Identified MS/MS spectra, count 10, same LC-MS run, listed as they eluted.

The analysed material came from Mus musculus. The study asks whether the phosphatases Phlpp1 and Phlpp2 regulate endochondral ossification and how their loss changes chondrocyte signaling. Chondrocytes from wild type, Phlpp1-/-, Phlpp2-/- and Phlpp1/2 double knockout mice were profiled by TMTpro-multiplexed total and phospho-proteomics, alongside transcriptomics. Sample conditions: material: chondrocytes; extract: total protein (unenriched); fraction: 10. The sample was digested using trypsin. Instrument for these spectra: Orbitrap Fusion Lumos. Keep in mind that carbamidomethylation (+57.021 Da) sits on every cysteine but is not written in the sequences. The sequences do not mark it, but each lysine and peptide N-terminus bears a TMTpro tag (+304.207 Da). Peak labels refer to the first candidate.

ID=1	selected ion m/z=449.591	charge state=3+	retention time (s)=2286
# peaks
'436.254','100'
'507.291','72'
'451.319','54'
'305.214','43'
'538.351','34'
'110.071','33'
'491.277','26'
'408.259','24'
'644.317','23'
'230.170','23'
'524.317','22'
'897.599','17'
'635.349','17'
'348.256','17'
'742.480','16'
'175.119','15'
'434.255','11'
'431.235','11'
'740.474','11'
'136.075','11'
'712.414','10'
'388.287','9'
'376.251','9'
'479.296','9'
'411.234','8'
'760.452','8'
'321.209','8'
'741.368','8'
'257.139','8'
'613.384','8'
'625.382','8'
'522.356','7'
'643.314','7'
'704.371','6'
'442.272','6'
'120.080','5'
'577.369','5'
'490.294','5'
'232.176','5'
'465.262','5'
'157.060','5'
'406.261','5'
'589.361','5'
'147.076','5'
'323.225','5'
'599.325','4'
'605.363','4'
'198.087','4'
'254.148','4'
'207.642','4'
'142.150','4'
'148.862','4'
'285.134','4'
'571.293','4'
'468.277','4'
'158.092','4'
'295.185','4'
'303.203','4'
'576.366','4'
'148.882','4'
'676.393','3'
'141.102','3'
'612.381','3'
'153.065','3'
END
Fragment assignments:
m/z 451.319: y1
m/z 538.351: y2
m/z 625.382: y3
m/z 712.414: y4
m/z 436.254: b1
m/z 507.291: b2
m/z 635.349: b3
m/z 704.371: b4-H2O
m/z 408.259: a1
m/z 479.296: a2
m/z 305.214: intact tag
Peptide call: MAQSSSK
Confidence: confident, 99%
Modified residues: only the fixed ones
Intensity explained: 46%
From protein: Cullin-1 (Cul1, Q9WTX6)
Neutral mass: 1345.751 Da

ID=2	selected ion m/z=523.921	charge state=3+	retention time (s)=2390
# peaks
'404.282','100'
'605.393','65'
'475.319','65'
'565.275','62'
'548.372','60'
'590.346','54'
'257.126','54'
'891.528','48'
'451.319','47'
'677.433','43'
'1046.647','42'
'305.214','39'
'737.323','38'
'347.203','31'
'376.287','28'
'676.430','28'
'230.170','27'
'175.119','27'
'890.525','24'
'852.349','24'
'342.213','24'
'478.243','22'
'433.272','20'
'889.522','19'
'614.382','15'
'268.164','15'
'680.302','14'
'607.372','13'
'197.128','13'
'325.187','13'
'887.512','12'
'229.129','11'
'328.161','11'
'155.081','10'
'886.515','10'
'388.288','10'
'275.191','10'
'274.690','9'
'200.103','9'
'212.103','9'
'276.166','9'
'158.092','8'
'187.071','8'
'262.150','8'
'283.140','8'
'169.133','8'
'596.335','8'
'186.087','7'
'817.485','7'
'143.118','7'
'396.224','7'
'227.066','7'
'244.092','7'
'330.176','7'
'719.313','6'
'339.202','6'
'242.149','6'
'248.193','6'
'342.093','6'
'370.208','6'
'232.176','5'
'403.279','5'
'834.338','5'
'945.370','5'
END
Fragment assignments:
m/z 175.119: y1
m/z 276.166: y2
m/z 347.203: y3
m/z 478.243: y4
m/z 565.275: y5
m/z 283.140: y5++
m/z 680.302: y6
m/z 737.323: y7
m/z 852.349: y8
m/z 404.282: b1
m/z 475.319: b2
m/z 590.346: b3
m/z 158.092: y1-NH3
m/z 330.176: y3-NH3
m/z 719.313: y7-H2O
m/z 834.338: y8-H2O
m/z 376.287: a1
m/z 305.214: intact tag
Peptide call: VADQDGDSMATR
Confidence: confident, 99%
Modified residues: only the fixed ones
Intensity explained: 41%
From protein: Reticulocalbin-3 (Rcn3, Q8BH97)
Neutral mass: 1568.741 Da

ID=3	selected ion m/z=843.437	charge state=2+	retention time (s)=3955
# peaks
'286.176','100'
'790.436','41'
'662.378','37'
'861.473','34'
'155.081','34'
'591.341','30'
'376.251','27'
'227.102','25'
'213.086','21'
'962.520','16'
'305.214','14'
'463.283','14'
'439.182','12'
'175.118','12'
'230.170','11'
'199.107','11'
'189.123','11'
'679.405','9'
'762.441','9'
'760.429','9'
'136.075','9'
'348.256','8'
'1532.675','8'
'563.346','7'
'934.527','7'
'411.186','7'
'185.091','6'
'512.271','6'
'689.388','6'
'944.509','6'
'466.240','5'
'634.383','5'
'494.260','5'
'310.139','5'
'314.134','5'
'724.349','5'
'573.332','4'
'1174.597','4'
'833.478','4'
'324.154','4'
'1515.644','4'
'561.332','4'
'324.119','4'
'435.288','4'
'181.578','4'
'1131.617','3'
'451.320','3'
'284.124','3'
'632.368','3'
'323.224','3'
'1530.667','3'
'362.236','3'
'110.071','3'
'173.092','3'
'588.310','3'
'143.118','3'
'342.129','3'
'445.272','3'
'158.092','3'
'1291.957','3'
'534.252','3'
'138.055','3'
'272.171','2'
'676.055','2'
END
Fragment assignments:
m/z 189.123: y2
m/z 286.176: y3
m/z 512.271: y5
m/z 724.349: y7
m/z 376.251: b1
m/z 463.283: b2
m/z 591.341: b3
m/z 662.378: b4
m/z 790.436: b5
m/z 861.473: b6
m/z 962.520: b7
m/z 1174.597: b9
m/z 494.260: y5-H2O
m/z 445.272: b2-H2O
m/z 573.332: b3-H2O
m/z 944.509: b7-H2O
m/z 348.256: a1
m/z 435.288: a2
m/z 563.346: a3
m/z 634.383: a4
m/z 762.441: a5
m/z 833.478: a6
m/z 934.527: a7
m/z 155.081: int. PG
m/z 173.092: int. AT
m/z 185.091: int. PD-CO
m/z 199.107: int. TP
m/z 213.086: int. PD
m/z 227.102: int. PE
m/z 284.124: int. EPG
m/z 310.139: int. PDP
m/z 314.134: int. TPD
m/z 324.119: int. DPE-H2O
m/z 324.154: int. PEP
m/z 342.129: int. DPE
m/z 411.186: int. TPDP
m/z 439.182: int. PDPE
m/z 305.214: intact tag
Peptide call: ASQAQATPDPEPGL
Confidence: confident, 99%
Modified residues: only the fixed ones
Intensity explained: 82%
From protein: Golgi reassembly-stacking protein 1 (Gorasp1, Q91X51)
Neutral mass: 1684.859 Da

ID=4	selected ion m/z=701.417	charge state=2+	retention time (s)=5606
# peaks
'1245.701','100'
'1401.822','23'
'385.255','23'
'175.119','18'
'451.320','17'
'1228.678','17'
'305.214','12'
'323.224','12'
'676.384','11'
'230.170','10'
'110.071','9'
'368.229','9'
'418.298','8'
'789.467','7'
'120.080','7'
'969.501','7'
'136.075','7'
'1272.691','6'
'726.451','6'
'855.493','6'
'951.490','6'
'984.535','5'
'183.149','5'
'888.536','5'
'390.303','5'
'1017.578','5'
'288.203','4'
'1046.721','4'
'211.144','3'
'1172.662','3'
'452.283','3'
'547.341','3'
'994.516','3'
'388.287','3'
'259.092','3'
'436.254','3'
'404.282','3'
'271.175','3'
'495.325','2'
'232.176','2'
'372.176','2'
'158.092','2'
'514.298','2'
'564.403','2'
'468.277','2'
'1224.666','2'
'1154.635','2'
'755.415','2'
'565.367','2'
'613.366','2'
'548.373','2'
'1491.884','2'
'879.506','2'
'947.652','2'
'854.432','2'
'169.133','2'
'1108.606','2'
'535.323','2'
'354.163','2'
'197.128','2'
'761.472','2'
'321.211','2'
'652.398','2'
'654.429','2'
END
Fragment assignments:
m/z 175.119: y1
m/z 288.203: y2
m/z 385.255: y3
m/z 514.298: y4
m/z 613.366: y5
m/z 726.451: y6
m/z 855.493: y7
m/z 984.535: y8
m/z 418.298: b1
m/z 547.341: b2
m/z 676.384: b3
m/z 789.467: b4
m/z 888.536: b5
m/z 1017.578: b6
m/z 158.092: y1-NH3
m/z 271.175: y2-NH3
m/z 368.229: y3-NH3
m/z 390.303: a1
m/z 761.472: a4
m/z 1401.822: parent
m/z 354.163: int. EEI-H2O
m/z 372.176: int. EEI
m/z 305.214: intact tag
Peptide call: IEEIVEPLR
Confidence: confident, 99%
Modified residues: only the fixed ones
Intensity explained: 38%
From protein: UDP-glucuronic acid decarboxylase 1 (Uxs1, Q91XL3)
Neutral mass: 1400.819 Da

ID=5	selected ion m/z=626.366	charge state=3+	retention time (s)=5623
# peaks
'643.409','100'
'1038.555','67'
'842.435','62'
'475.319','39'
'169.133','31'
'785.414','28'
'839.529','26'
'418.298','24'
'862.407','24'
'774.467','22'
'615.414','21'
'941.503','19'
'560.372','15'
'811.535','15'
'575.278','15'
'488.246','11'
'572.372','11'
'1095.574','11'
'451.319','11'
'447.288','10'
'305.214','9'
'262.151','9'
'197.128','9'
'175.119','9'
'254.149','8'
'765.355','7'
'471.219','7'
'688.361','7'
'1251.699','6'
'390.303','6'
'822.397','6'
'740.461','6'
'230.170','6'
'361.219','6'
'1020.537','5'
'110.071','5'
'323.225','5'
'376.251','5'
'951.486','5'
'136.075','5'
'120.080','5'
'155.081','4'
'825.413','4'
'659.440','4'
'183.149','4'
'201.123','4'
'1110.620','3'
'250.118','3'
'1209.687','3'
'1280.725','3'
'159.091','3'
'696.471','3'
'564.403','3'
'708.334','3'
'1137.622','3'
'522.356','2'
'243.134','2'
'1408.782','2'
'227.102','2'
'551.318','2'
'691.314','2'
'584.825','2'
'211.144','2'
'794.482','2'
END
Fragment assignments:
m/z 175.119: y1
m/z 262.151: y2
m/z 488.246: y4
m/z 575.278: y5
m/z 688.361: y6
m/z 785.414: y7
m/z 842.435: y8
m/z 941.503: y9
m/z 1038.555: y10
m/z 1137.622: y11
m/z 418.298: b1
m/z 475.319: b2
m/z 572.372: b3
m/z 643.409: b4
m/z 740.461: b5
m/z 839.529: b6
m/z 471.219: y4-NH3
m/z 825.413: y8-NH3
m/z 1020.537: y10-H2O
m/z 390.303: a1
m/z 615.414: a4
m/z 811.535: a6
m/z 155.081: int. GP
m/z 169.133: int. PV-CO
m/z 183.149: int. PL-CO
m/z 197.128: int. PV
m/z 201.123: int. LS
m/z 211.144: int. PL
m/z 227.102: int. PE
m/z 254.149: int. PVG
m/z 551.318: int. PVGPLS
m/z 305.214: intact tag
Peptide call: LGPAPVPVGPLSPESR
Confidence: confident, 99%
Modified residues: only the fixed ones
Intensity explained: 74%
From protein: ADP-dependent glucokinase (Adpgk, Q8VDL4)
Neutral mass: 1876.076 Da
Probably mixed in: AALVDLEPGTMDSVR/3 at m/z 626.67, with y3 361.219, b2 447.288, b3 560.372, b4 659.440, y6 708.334, y7 765.355, b5 774.467, y8 862.407

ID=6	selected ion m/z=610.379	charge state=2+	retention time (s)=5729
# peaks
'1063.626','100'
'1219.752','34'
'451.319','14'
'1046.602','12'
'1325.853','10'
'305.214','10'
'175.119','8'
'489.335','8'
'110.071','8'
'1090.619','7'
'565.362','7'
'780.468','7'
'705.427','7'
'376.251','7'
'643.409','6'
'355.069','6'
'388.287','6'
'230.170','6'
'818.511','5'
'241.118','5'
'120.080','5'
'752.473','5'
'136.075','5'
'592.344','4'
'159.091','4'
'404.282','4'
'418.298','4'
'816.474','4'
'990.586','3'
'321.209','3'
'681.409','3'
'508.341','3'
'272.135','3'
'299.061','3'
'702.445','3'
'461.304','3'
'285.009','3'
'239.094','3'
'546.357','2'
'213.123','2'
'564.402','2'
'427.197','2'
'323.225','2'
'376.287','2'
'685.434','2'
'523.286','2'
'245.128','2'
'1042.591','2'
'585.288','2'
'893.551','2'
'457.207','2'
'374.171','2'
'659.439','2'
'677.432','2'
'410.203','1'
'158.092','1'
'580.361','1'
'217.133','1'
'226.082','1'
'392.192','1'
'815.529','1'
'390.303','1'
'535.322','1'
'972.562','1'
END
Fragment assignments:
m/z 175.119: y1
m/z 685.434: y6
m/z 816.474: y7
m/z 404.282: b1
m/z 535.322: b2
m/z 592.344: b3
m/z 705.427: b4
m/z 818.511: b5
m/z 158.092: y1-NH3
m/z 272.135: y2-NH3
m/z 376.287: a1
m/z 677.432: a4
m/z 1219.752: parent
m/z 305.214: intact tag
Peptide call: VMGILINR
Confidence: fairly confident, 90%
Modified residues: only the fixed ones
Intensity explained: 23%
From protein: Serine/threonine-protein phosphatase 6 regulatory subunit 1 (Ppp6r1, Q7TSI3)
Neutral mass: 1218.743 Da

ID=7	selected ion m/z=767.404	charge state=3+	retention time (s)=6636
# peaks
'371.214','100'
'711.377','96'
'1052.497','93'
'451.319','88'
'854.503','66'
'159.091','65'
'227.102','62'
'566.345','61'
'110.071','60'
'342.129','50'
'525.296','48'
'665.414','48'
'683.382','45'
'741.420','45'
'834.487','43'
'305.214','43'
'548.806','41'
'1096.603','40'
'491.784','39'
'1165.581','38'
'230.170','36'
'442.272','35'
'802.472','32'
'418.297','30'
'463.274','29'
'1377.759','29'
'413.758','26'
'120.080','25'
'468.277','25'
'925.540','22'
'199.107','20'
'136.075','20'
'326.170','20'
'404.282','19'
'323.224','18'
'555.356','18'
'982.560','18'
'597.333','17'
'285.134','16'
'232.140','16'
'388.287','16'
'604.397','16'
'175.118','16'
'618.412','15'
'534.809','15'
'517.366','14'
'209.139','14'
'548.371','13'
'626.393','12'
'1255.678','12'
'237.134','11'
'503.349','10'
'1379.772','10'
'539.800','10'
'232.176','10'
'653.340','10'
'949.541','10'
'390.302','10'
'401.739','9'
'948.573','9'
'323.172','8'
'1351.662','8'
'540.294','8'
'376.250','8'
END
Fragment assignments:
m/z 451.319: y1
m/z 566.345: y2
m/z 665.414: y3
m/z 802.472: y4
m/z 401.739: y4++
m/z 949.541: y5
m/z 468.277: b1
m/z 525.296: b2
m/z 711.377: b3
m/z 1052.497: b6
m/z 1165.581: b7
m/z 1351.662: b8
m/z 683.382: a3
m/z 199.107: int. PE-CO
m/z 209.139: int. HV-CO
m/z 227.102: int. PE
m/z 237.134: int. HV
m/z 285.134: int. FH
m/z 342.129: int. PED
m/z 110.071: immonium H
m/z 120.080: immonium F
m/z 136.075: immonium Y
m/z 159.091: immonium W
m/z 305.214: intact tag
Peptide call: YGWPEDIWFHVDK
Confidence: confident, 99%
Modified residues: only the fixed ones
Intensity explained: 52%
From protein: Coiled-coil domain-containing protein 25 (Ccdc25, Q78PG9)
Neutral mass: 2299.190 Da

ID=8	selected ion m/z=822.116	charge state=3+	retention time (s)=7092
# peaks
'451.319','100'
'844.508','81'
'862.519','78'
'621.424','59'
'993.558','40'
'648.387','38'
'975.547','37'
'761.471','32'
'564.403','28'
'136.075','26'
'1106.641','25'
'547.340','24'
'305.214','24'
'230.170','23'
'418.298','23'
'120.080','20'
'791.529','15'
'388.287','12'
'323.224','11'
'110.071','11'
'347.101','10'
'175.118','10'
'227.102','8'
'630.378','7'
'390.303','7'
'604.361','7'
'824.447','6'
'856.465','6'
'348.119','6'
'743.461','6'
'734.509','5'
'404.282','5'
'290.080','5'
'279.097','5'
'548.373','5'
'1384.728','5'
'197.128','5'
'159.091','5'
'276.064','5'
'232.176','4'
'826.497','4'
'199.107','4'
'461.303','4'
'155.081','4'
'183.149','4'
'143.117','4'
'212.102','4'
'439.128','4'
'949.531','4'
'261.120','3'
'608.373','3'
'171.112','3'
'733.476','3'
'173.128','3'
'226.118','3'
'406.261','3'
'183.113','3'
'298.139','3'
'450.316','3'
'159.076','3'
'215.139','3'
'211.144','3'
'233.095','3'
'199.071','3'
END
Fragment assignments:
m/z 451.319: y1
m/z 564.403: y2
m/z 621.424: y3
m/z 734.509: y4
m/z 791.529: y5
m/z 418.298: b1
m/z 547.340: b2
m/z 648.387: b3
m/z 761.471: b4
m/z 862.519: b5
m/z 993.558: b6
m/z 1106.641: b7
m/z 1384.728: b9
m/z 630.378: b3-H2O
m/z 743.461: b4-H2O
m/z 844.508: b5-H2O
m/z 975.547: b6-H2O
m/z 390.303: a1
m/z 733.476: a4
m/z 143.117: int. GL-CO
m/z 171.112: int. GL
m/z 197.128: int. TI-H2O
m/z 215.139: int. TI
m/z 233.095: int. TM
m/z 276.064: int. DC
m/z 279.097: int. YD
m/z 290.080: int. CE
m/z 347.101: int. CEG
m/z 439.128: int. YDC
m/z 136.075: immonium Y
m/z 305.214: intact tag
Peptide call: IETITMIYDCEGLGLK
Confidence: confident, 99%
Modified residues: only the fixed ones
Intensity explained: 78%
From protein: SEC14-like protein 2 (Sec14l2, Q99J08)
Neutral mass: 2463.326 Da

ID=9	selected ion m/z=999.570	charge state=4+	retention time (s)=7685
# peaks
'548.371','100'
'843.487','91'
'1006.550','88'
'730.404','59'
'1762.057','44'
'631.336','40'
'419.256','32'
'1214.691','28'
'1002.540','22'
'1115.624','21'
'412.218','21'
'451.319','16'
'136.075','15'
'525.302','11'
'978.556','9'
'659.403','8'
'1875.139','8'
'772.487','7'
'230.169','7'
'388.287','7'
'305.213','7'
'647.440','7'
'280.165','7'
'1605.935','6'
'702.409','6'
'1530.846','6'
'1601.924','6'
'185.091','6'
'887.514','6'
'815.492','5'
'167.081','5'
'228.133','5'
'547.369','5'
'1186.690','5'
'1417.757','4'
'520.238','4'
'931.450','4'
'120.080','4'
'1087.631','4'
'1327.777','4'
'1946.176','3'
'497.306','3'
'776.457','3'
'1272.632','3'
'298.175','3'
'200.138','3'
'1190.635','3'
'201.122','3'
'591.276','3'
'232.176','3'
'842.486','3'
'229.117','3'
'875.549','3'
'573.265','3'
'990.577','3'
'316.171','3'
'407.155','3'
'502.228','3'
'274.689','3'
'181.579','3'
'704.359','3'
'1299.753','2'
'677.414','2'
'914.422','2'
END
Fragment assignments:
m/z 451.319: y1
m/z 548.371: y2
m/z 274.689: y2++
m/z 647.440: y3
m/z 875.549: y5
m/z 990.577: y6
m/z 1762.057: y10
m/z 1875.139: y11
m/z 1946.176: y12
m/z 419.256: b1
m/z 631.336: b3
m/z 730.404: b4
m/z 843.487: b5
m/z 1006.550: b6
m/z 1190.635: b8
m/z 1417.757: b10
m/z 1530.846: b11
m/z 702.409: a4
m/z 815.492: a5
m/z 978.556: a6
m/z 167.081: int. PS-H2O
m/z 185.091: int. PS
m/z 200.138: int. LN-CO
m/z 201.122: int. SL
m/z 228.133: int. LN
m/z 229.117: int. DL
m/z 280.165: int. PSL-H2O
m/z 298.175: int. PSL
m/z 407.155: int. GSFD
m/z 412.218: int. PSLN
m/z 525.302: int. PSLNI
m/z 659.403: int. PEK
m/z 772.487: int. IPEK
m/z 887.514: int. PEKID
m/z 1002.540: int. PEKIDD
m/z 120.080: immonium F
m/z 136.075: immonium Y
m/z 305.213: intact tag
Peptide call: NPDVLYPSLNIGSFDLAIPEKIDDLVPK
Confidence: confident, 99%
Modified residues: only the fixed ones
Intensity explained: 83%
From protein: Alpha-1,3/1,6-mannosyltransferase ALG2 (Alg2, Q9DBE8)
Neutral mass: 3994.251 Da

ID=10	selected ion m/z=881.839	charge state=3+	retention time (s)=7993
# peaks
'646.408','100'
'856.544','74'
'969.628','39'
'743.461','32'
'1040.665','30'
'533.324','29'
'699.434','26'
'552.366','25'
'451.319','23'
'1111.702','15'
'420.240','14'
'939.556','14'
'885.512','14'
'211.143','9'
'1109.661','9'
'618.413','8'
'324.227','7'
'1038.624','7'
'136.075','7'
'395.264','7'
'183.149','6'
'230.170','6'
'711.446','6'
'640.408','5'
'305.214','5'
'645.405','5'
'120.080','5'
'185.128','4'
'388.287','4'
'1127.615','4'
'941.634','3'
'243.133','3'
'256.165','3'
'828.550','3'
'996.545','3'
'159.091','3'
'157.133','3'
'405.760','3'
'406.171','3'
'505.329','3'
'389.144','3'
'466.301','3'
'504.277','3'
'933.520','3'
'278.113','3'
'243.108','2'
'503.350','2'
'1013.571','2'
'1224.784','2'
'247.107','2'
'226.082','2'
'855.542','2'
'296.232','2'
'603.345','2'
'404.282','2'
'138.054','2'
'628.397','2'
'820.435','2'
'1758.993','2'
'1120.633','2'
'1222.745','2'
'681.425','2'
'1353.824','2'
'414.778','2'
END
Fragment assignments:
m/z 451.319: y1
m/z 552.366: y2
m/z 699.434: y3
m/z 885.512: y4
m/z 1013.571: y5
m/z 1127.615: y6
m/z 420.240: b1
m/z 533.324: b2
m/z 646.408: b3
m/z 743.461: b4
m/z 856.544: b5
m/z 969.628: b6
m/z 1040.665: b7
m/z 1111.702: b8
m/z 1224.784: b9
m/z 1353.824: b10
m/z 1758.993: b13
m/z 681.425: y3-H2O
m/z 996.545: y5-NH3
m/z 628.397: b3-H2O
m/z 505.329: a2
m/z 618.413: a3
m/z 828.550: a5
m/z 941.634: a6
m/z 157.133: int. IA-CO
m/z 183.149: int. IP-CO
m/z 185.128: int. IA
m/z 211.143: int. IP
m/z 243.108: int. NQ
m/z 243.133: int. LE
m/z 256.165: int. IAA
m/z 278.113: int. YN
m/z 324.227: int. LIP
m/z 395.264: int. PIIA
m/z 406.171: int. YNQ
m/z 466.301: int. PIIAA
m/z 120.080: immonium F
m/z 136.075: immonium Y
m/z 159.091: immonium W
m/z 305.214: intact tag
Peptide call: DLIPIIAALEYNQWFTK
Confidence: confident, 99%
Modified residues: only the fixed ones
Intensity explained: 86%
From protein: F-actin-uncapping protein LRRC16A (Carmil1, Q6EDY6)
Neutral mass: 2642.495 Da